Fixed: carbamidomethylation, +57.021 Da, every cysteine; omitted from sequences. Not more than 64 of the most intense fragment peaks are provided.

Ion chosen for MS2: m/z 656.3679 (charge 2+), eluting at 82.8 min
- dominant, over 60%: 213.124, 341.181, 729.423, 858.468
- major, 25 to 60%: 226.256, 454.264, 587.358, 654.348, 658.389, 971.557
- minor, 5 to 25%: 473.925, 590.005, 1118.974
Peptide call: (+27.99)-LAQLEAALQQAK, probability 90%
Modifications: formylation on the N-terminus
Formula: C57H98N16O19
Monoisotopic mass: 1310.7194 Da
Cleavages seen: 6 of 11
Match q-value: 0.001
From protein: Keratin, type II cytoskeletal 80 (KRT80, Q6KB66)
Taxon: Homo sapiens
Measured neutral mass: 1310.721 Da
Annotation:
ion	m/z
b2	213.124
b3	341.181
b4	454.264
y5	587.358
b6	654.348
y6	658.389
y7	729.423
y8	858.468
y9	971.557

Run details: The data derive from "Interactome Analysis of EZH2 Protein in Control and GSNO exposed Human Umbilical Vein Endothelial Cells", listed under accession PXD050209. The sample analysed here came from Homo sapiens. The study asks how S-nitrosylation of EZH2 changes its protein interaction partners in endothelial cells. EZH2 was immunoprecipitated from human umbilical vein endothelial cells, either untreated or exposed to the nitric oxide donor GSNO, and co-purified proteins were identified by LC-MS/MS. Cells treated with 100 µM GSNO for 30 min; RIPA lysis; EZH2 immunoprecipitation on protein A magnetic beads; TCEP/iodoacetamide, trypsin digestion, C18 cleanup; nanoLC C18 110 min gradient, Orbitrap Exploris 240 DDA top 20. Conditions of this sample: strain: HUVEC; material: endothelial cell lysate; extract: EZH2 immunoprecipitate. Protein cleavage by trypsin. Instrument and fragmentation method: Orbitrap Exploris 240, HCD.